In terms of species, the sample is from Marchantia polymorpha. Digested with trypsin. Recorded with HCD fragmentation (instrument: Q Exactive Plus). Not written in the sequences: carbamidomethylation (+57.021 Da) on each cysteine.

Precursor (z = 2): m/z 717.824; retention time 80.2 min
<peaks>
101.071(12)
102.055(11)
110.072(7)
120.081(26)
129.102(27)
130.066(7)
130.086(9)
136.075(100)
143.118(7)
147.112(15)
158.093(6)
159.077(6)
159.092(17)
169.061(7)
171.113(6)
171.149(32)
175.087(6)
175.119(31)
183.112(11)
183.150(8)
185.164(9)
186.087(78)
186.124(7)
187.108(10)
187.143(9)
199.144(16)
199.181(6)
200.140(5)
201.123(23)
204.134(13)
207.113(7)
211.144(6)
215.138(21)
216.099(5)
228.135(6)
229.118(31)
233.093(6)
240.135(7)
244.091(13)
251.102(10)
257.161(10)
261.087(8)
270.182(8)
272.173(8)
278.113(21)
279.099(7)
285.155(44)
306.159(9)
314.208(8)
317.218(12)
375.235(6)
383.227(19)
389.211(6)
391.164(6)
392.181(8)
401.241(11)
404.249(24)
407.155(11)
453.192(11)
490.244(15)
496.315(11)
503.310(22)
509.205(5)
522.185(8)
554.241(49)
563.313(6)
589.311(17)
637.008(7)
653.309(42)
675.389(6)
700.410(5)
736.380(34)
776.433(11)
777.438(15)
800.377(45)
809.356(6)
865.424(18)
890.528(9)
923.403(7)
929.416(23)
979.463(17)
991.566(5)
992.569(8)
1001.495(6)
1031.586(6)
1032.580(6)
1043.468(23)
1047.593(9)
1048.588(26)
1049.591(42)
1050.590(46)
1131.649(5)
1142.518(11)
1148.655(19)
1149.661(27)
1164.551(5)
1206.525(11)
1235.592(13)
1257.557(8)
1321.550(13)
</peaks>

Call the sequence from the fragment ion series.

Precursor m/z = 717.824, charge = 2+, neutral mass = 1433.633 Da.

Here is the y series, read from the C-terminus and starting from water plus a proton (19.018):
y1 175.119: +156.101 = R
y2 306.159: +131.040 = M
y3 453.192: +147.033 = M(+15.99)
y4 554.241: +101.049 = T
y5 653.309: +99.068 = V
y6 800.377: +147.068 = F
y7 929.416: +129.039 = E
y8 1043.468: +114.052 = N
y9 1206.525: +163.057 = Y
y10 1321.550: +115.025 = D
Step from the last y ion to MH+: 113.09 = L/I

Stepping through the b ions from the N-terminus, beginning from a proton (1.007):
b2 229.118: +228.111 = perhaps D + L/I, or E + V, or M + P (order unknown)
b3 392.181: +163.063 = Y

Peptide: IDYNEFVTM(+15.99)MR | calculated mass: 1433.632 Da. Telling L from I takes more than these masses.

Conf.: high
Runners-up: IDYNEFVTMM(+15.99)R - very low
Peak annotations (first sequence): {"y1 +R": 175.12, "y2 +M": 306.16, "y3 +M(+15.99)": 453.19, "y4 +T": 554.24, "y5 +V": 653.31, "y6 +F": 800.38, "y7 +E": 929.42, "y8 +N": 1043.47, "y9 +Y": 1206.53, "y10 +D": 1321.55, "b2 +ID": 229.12, "b3 +Y": 392.18, "y1-NH3": 158.09, "y4-CH4SO": 490.24, "y5-CH4SO": 589.31, "y6-CH4SO": 736.38, "y7-CH4SO": 865.42, "y8-CH4SO": 979.46, "y10-CH4SO": 1257.56, "a2": 201.12, "int YNE": 407.16, "int DYNE": 522.19, "E immonium": 102.06, "F immonium": 120.08, "Y immonium": 136.08}
Further peaks fit a co-eluting peptide: VVAYSQFLESYK/2 at m/z 717.37, with y1 147.11, b2 199.14, b3 270.18, y8 1001.50, y9 1164.55, y10 1235.59